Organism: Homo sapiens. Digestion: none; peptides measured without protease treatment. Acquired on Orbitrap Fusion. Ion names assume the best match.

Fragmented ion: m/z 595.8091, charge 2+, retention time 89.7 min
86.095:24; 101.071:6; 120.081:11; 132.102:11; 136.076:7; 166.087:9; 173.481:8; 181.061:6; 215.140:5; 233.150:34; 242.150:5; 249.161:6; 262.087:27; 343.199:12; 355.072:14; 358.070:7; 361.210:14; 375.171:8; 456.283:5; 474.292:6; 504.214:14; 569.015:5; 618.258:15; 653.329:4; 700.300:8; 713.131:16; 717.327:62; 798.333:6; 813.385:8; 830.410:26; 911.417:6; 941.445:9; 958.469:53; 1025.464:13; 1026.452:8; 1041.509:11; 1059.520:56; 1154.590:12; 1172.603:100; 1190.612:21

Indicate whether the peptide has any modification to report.
Yes. Present: oxidation on M2.

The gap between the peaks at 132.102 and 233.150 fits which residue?
The interval measures 101.048 and matches threonine (T), residue mass 101.048.

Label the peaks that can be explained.
132.102: y1+ +L, 233.150: y2+ +T, 361.210: y3+ +Q, 474.292: y4+ +I, 262.087: b2+ +NM(ox), 375.171: b3+ +I, 504.214: b4+ +E, 618.258: b5+ +N, 717.327: b6+ +V, 830.410: b7+ +I, 958.469: b8+ +Q, 1059.520: b9+ +T, 215.140: y2-H2O+, 343.199: y3-H2O+, 456.283: y4-H2O+, 653.329: b6-CH4SO+, 700.300: b6-NH3+, 813.385: b7-NH3+, 941.445: b8-NH3+, 1041.509: b9-H2O+, 1190.612: precursor+, 242.150: internal-IQ, 86.095: imm. L/I, 101.071: imm. Q

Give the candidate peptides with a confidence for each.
{"NM(ox)IENVIQTL": 0.99}

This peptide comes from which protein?
Protein inturned (INTU, Q9ULD6), residues 402 to 411.

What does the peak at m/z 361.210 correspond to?
m/z 361.210 represents y3+, namely the last 3 residues (QTL), charge 1+.

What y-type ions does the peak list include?
y1, y2, y3 and y4.